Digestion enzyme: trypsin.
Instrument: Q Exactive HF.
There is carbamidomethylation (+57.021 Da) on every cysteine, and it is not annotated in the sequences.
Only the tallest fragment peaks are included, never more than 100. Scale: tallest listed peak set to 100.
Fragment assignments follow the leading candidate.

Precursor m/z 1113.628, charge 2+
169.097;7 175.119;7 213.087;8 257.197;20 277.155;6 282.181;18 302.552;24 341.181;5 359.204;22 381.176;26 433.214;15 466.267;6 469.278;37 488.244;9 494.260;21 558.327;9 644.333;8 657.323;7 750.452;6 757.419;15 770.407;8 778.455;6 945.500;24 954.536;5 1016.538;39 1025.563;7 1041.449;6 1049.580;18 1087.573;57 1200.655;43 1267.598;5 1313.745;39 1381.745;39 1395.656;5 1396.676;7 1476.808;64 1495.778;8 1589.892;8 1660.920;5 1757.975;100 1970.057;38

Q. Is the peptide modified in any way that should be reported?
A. No modification to report.

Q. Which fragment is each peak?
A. int PA 169.097, y1 175.119, int PD 213.087, b2 257.197, int IY 277.155, int PAI 282.181, int KPD 341.181, y3 359.204, int PDPA 381.176, b4 469.278, y4 488.244, int PDPAI 494.260, int PAIYL 558.327, y6 644.333, int PDPAIY 657.323, b7 750.452, y7 757.419, y9 945.500, y10 1016.538, y20++ 1049.580, y11 1087.573, y12 1200.655, y13 1313.745, y14 1476.808, y15 1589.892, y16 1660.920, y17 1757.975, y19 1970.057

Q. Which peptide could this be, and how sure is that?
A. KKPDPAIYLLAASTLGVEPSR - 0.99

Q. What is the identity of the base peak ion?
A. m/z 1757.975 corresponds to y17, i.e. the last 17 residues (PAIYLLAASTLGVEPSR), charge 1+.

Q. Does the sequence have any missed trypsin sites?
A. Total missed: 1 (after K1).